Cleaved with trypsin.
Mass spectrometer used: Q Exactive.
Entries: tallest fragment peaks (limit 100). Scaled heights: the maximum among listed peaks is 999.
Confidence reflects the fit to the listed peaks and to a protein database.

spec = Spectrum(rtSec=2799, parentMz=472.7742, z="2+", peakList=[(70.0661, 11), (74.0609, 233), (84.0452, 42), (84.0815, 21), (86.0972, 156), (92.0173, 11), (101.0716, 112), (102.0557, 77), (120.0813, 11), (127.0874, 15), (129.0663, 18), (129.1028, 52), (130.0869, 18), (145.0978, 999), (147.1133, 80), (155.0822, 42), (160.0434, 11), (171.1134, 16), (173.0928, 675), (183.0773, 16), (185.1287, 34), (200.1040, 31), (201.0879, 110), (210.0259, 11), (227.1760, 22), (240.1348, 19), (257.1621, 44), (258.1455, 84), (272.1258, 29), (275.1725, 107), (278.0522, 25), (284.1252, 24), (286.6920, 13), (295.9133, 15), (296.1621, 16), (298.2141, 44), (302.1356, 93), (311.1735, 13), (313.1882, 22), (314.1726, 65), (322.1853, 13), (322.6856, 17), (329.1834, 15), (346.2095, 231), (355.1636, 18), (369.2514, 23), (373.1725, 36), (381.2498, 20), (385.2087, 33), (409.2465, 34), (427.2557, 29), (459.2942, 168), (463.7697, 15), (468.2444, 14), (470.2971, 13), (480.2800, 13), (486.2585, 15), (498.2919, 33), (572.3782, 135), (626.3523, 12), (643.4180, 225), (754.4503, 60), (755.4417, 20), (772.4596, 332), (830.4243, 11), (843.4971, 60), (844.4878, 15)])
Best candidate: TAEALLAQK (high, 99%)
Mods: none
Molecular formula: C41H73N11O14
Calculated mass: 943.5338 Da
Observed mass: 943.534 Da
Residues the ladder does not order: none
Labelled peaks:
74.0609,a1
84.0452,immonium E-18
84.0815,immonium K-17
86.0972,immonium L/I
101.0716,immonium Q
102.0557,immonium E
129.1028,y1-18
130.0869,y1-17
145.0978,a2
147.1133,y1
155.0822,b2-18
173.0928,b2
183.0773,internal-AE-18
185.1287,internal-AL
200.1040,internal-AQ
201.0879,internal-AE
227.1760,internal-LL
257.1621,y2-18
258.1455,y2-17
272.1258,internal-AEA
275.1725,y2
284.1252,b3-18
286.6920,y5(2+)
296.1621,internal-EAL-18
298.2141,internal-ALL
302.1356,b3
313.1882,internal-LAQ
314.1726,internal-EAL
329.1834,y3-17
346.2095,y3
355.1636,b4-18
369.2514,internal-ALLA
373.1725,b4
385.2087,internal-AEAL
427.2557,internal-EALL
459.2942,y4
463.7697,p-18(2+)
468.2444,b5-18
486.2585,b5
572.3782,y5
643.4180,y6
754.4503,y7-18
772.4596,y7
843.4971,y8